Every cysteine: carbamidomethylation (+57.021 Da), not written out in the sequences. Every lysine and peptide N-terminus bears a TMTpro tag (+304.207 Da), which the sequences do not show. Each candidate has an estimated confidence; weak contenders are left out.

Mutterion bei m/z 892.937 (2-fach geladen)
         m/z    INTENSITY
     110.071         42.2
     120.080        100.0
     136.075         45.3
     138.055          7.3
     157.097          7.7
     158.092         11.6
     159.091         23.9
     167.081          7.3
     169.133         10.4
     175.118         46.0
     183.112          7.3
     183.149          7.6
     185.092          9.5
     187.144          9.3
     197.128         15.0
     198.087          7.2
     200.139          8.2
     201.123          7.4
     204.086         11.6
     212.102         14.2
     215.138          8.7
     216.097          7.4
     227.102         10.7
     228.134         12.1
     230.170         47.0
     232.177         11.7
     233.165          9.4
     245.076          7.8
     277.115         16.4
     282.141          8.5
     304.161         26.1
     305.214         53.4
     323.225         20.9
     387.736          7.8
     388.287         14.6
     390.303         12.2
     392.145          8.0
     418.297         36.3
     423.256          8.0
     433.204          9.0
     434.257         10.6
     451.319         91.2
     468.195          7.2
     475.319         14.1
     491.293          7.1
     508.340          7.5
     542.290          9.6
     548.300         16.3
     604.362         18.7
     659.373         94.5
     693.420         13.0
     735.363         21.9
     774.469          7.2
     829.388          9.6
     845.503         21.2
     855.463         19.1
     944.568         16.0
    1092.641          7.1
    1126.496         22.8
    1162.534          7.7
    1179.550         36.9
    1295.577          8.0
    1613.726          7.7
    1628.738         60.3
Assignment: WDEFEDLLEER, probability 99%
Chemical formula: C74[13C]7H118N16[15N]2O27; Calculated monoisotopic mass: 1783.8589 Da; Backbone bonds with an ion: 7 of 10; Protein's organism: Mus musculus; Observed mass: 1783.859 Da; Residues whose order the peaks leave open: F4-D6
Labelled peaks:
120.08: Imm-F
158.09: y1-NH3
159.09: Imm-W
175.12: y1
304.16: y2
305.21: whole tag
392.15: int. DEF
433.20: y3
491.29: b1
659.37: y5
735.36: b3
1126.50: b6
1179.55: y9

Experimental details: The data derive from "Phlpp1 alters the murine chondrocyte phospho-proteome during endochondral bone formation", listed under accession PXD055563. The sample is from Mus musculus. Sample conditions: material: chondrocytes; extract: total protein (unenriched); fraction: 03. Proteins were subjected to digestion with trypsin. Acquisition instrument: Orbitrap Fusion Lumos.